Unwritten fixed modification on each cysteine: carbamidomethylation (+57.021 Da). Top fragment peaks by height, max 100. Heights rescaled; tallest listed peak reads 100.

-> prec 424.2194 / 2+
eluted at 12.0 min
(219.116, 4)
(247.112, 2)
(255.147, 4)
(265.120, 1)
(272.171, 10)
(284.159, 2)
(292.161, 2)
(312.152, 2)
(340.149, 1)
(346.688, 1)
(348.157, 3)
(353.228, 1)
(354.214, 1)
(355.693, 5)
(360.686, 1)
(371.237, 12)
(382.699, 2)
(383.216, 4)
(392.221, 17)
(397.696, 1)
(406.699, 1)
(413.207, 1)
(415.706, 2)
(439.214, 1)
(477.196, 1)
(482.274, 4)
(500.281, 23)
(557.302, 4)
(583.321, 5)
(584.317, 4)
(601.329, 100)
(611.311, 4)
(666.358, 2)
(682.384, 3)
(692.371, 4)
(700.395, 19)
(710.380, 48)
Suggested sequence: SM(+15.99)LEVPR (leaning, 70%); M(+15.99)SLEVPR (doubtful, 25%)
Interpreted peaks for the first candidate: 255.147 y2-NH3; 272.171 y2; 284.159 b3-CH4SO; 348.157 b3; 353.228 y3-H2O; 354.214 y3-NH3; 371.237 y3; 392.221 prec-CH4SO(2+); 415.706 prec-NH3(2+); 477.196 b4; 482.274 y4-H2O; 500.281 y4

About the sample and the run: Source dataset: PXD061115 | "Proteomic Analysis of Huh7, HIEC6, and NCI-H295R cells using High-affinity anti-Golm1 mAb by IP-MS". The biological source of the sample is Homo sapiens. Sample details: strain: NCI-H295R; treatment: anti-Golm1 (GP73) antibody pull-down; extract: immunoprecipitation. Digested with trypsin. The mass spectrometer used for acquisition was Bruker Daltonics timsTOF series.